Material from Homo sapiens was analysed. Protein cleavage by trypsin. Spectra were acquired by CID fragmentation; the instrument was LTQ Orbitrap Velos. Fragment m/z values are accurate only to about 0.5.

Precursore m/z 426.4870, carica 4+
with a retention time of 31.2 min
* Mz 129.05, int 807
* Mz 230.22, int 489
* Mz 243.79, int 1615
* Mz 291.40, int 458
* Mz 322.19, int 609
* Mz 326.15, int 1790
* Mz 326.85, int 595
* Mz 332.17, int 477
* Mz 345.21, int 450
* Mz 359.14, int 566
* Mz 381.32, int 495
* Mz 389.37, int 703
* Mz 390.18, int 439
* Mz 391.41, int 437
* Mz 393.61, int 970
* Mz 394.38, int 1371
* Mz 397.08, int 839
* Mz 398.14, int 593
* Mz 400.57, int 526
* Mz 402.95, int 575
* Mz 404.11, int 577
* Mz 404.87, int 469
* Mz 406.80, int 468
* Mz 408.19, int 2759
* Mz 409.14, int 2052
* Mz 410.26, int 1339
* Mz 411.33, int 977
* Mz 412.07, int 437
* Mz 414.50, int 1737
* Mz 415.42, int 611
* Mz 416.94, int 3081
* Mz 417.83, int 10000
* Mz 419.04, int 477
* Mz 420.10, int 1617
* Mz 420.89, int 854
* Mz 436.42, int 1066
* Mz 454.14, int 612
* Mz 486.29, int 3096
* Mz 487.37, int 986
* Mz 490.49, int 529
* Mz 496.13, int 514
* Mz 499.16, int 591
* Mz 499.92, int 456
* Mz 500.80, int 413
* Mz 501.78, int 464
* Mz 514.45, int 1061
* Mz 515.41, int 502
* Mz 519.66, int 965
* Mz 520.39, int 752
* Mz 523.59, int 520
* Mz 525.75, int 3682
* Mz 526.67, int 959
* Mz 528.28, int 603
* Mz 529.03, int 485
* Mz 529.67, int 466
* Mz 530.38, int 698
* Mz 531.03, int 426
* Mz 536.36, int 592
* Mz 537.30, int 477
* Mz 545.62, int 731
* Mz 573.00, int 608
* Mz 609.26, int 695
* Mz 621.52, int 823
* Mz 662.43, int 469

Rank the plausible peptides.
1. KSETEKESGLKPTLR: 98%

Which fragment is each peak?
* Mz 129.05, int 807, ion ?
* Mz 230.22, int 489, ion ?
* Mz 243.79, int 1615, ion y4++
* Mz 291.40, int 458, ion ?
* Mz 322.19, int 609, ion ?
* Mz 326.15, int 1790, ion ?
* Mz 326.85, int 595, ion ?
* Mz 332.17, int 477, ion ?
* Mz 345.21, int 450, ion b3
* Mz 359.14, int 566, ion ?
* Mz 381.32, int 495, ion ?
* Mz 389.37, int 703, ion y3
* Mz 390.18, int 439, ion ?
* Mz 391.41, int 437, ion ?
* Mz 393.61, int 970, ion ?
* Mz 394.38, int 1371, ion ?
* Mz 397.08, int 839, ion ?
* Mz 398.14, int 593, ion ?
* Mz 400.57, int 526, ion ?
* Mz 402.95, int 575, ion ?
* Mz 404.11, int 577, ion ?
* Mz 404.87, int 469, ion ?
* Mz 406.80, int 468, ion ?
* Mz 408.19, int 2759, ion ?
* Mz 409.14, int 2052, ion ?
* Mz 410.26, int 1339, ion ?
* Mz 411.33, int 977, ion ?
* Mz 412.07, int 437, ion ?
* Mz 414.50, int 1737, ion ?
* Mz 415.42, int 611, ion ?
* Mz 416.94, int 3081, ion b7++
* Mz 417.83, int 10000, ion ?
* Mz 419.04, int 477, ion ?
* Mz 420.10, int 1617, ion y11+++
* Mz 420.89, int 854, ion ?
* Mz 436.42, int 1066, ion y8++
* Mz 454.14, int 612, ion ?
* Mz 486.29, int 3096, ion y4
* Mz 487.37, int 986, ion y4 iso1
* Mz 490.49, int 529, ion ?
* Mz 496.13, int 514, ion ?
* Mz 499.16, int 591, ion ?
* Mz 499.92, int 456, ion ?
* Mz 500.80, int 413, ion ?
* Mz 501.78, int 464, ion ?
* Mz 514.45, int 1061, ion ?
* Mz 515.41, int 502, ion ?
* Mz 519.66, int 965, ion ?
* Mz 520.39, int 752, ion ?
* Mz 523.59, int 520, ion ?
* Mz 525.75, int 3682, ion y14+++
* Mz 526.67, int 959, ion ?
* Mz 528.28, int 603, ion ?
* Mz 529.03, int 485, ion ?
* Mz 529.67, int 466, ion ?
* Mz 530.38, int 698, ion ?
* Mz 531.03, int 426, ion ?
* Mz 536.36, int 592, ion ?
* Mz 537.30, int 477, ion ?
* Mz 545.62, int 731, ion ?
* Mz 573.00, int 608, ion ?
* Mz 609.26, int 695, ion ?
* Mz 621.52, int 823, ion ?
* Mz 662.43, int 469, ion ?

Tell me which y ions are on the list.
y3, y4, y8, y11 and y14.